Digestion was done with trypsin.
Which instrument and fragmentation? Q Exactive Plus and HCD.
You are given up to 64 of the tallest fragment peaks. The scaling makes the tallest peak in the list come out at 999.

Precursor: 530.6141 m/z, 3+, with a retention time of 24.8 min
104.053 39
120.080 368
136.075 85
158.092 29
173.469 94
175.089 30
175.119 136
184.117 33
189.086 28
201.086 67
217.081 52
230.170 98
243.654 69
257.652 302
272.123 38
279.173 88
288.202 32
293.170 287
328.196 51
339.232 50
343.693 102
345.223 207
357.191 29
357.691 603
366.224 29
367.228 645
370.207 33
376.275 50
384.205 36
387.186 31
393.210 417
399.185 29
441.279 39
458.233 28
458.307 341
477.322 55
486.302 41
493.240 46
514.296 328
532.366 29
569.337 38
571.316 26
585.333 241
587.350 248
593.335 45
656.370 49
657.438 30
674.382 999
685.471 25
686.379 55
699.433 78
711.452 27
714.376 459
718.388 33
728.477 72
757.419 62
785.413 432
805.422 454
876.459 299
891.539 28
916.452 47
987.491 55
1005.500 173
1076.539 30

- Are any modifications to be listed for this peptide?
  Yes. Modification entry: a TMT 6/10/11-plex tag on the N-terminus.

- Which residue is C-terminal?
  Arginine, written R.

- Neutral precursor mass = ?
  Applying (m/z − 1.00728) × 3 yields 1588.820 Da.

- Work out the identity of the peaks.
  104.053,immonium M
120.080,immonium F
158.092,y1-NH3
175.119,y1
184.117,b1++
189.086,SE-CO internal
201.086,AE internal
217.081,SE internal
230.170,intact tag
257.652,b2++
272.123,AEA internal
288.202,y2
293.170,b3++
328.196,y3-NH3
339.232,a1
345.223,y3
357.691,b4++
367.228,b1
384.205,b5-H2O++
387.186,SELG internal
393.210,b5++
441.279,y4-NH3
458.307,y4
486.302,a2
493.240,b7-H2O++
514.296,b2
569.337,y5-H2O
585.333,b3
587.350,y5
656.370,y6-H2O
674.382,y6
686.379,a4
714.376,b4
757.419,a5
785.413,b5
805.422,y7
876.459,y8
916.452,b6
987.491,y9-H2O
1005.500,y9
1076.539,y10

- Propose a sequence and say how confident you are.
  1) [+229.1629]-HFAEAMSELGIR (99%)